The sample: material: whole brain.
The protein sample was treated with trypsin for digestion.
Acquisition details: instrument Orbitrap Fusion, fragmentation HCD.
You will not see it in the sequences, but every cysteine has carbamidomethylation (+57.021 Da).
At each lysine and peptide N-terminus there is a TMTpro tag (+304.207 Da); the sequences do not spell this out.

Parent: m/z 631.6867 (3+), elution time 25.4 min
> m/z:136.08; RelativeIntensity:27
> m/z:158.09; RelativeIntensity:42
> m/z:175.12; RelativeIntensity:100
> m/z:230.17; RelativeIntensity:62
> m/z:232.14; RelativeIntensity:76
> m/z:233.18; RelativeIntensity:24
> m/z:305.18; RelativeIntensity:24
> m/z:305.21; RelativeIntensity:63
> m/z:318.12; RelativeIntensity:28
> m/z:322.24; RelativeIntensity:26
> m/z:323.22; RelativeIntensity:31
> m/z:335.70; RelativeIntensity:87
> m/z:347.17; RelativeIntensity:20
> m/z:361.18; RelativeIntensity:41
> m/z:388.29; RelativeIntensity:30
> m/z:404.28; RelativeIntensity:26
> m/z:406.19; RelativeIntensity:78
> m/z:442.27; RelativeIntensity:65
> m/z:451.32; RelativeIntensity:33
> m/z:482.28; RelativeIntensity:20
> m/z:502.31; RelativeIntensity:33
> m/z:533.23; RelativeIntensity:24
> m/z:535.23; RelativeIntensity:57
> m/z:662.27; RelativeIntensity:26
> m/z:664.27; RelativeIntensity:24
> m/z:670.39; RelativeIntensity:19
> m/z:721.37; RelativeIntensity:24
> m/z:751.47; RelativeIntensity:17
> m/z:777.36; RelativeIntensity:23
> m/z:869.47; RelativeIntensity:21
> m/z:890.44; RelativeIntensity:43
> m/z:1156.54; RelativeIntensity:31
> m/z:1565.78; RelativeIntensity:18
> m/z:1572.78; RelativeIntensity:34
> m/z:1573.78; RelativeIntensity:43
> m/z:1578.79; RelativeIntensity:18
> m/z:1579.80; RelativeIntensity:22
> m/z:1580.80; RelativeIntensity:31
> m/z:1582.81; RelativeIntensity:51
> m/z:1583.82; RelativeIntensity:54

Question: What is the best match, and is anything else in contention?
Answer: KHELLEEACR
Confidence: secure
Could also be: nothing close

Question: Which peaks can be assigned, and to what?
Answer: y1 at 175.12, y3 at 406.19, y4 at 535.23, y5 at 664.27, y6 at 777.36, y7 at 890.44, y9 at 1156.54, b3++ at 502.31, y1-NH3 at 158.09, y2-NH3 at 318.12, intact tag at 305.21

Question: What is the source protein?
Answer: Liprin-alpha-3 (Ppfia3, Q91Z79), residues 819 to 828; it is shared, with other genes numbering 1.